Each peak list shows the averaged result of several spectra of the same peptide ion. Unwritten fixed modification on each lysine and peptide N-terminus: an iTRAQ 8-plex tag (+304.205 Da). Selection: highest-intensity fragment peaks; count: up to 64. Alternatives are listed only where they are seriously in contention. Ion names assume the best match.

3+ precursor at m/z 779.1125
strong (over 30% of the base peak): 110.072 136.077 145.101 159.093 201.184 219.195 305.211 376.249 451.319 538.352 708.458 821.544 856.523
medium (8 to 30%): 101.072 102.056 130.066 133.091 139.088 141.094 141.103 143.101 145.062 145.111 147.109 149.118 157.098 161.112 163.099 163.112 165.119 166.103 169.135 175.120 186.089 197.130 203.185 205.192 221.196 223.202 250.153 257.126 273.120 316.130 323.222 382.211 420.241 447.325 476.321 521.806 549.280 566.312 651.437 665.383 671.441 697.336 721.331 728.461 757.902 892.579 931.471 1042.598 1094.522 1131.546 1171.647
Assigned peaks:
- y1 +K, 451.319
- y2 +S, 538.352
- y3 +L, 651.437
- y4 +G, 708.458
- y5 +L, 821.544
- y6 +A, 892.579
- b1 +A, 376.249
- b4 +VPV, 671.441
- b5 +G, 728.461
- b6 +Q, 856.523
- b7 +W, 1042.598
- b8 +E, 1171.647
- a2, 447.325
- internal-GQA, 257.126
- internal-SGQ, 273.120
- internal-PVGQ, 382.211
- internal-PVGQWE, 697.336
- imm. Q, 101.072
- imm. E, 102.056
- imm. W, 159.093
- intact tag, 305.211
Putative peptide: AVPVGQWESGQALGLSK
Confidence: very strong
Other candidates: none
PTMs: only the fixed ones | Chemical formula: C91[13C]14H171N27[15N]2O30 | Monoisotopic mass: 2334.3157 Da | Explained intensity: 44% | Bond coverage: 12 of 16 | Protein match: Arginine ABC transporter permease protein ArtQ (artQ, P0AE34) | Position in protein: 129-145

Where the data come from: Sample origin: Escherichia coli. Fragmentation type: HCD.